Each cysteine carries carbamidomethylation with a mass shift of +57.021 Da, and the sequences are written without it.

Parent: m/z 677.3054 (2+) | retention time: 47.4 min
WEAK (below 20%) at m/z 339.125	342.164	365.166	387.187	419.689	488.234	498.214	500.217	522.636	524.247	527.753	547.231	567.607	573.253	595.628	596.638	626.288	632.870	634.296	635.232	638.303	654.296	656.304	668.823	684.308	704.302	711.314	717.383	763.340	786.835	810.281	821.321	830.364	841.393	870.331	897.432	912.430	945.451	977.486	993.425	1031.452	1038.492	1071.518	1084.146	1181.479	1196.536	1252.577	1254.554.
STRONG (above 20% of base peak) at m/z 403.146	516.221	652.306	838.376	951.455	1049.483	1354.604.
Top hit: TGDELWQYDAR
Match confidence: 0.99
Elemental formula: C59H84N16O21
Mass error: -2.5 ppm
Intensity explained: 45%
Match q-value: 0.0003
Measured neutral mass: 1352.596 Da
Order taken from the database: G2-E4, D9-R11
Explained peaks:
ion	m/z
y(6)	838.376
y(5)	652.306
y(7)	951.455
b(5)	516.221
b(4)	403.146
y(4)	524.247
y(5)-H2O	634.296
y(6)(2+)	419.689
a(5)	488.234
b(8)	993.425
b(7)	830.364
b(5)-H2O	498.214
b(6)-H2O	684.308
y(10)	1252.577

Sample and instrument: Cleaved with trypsin. Recorded on timsTOF Pro.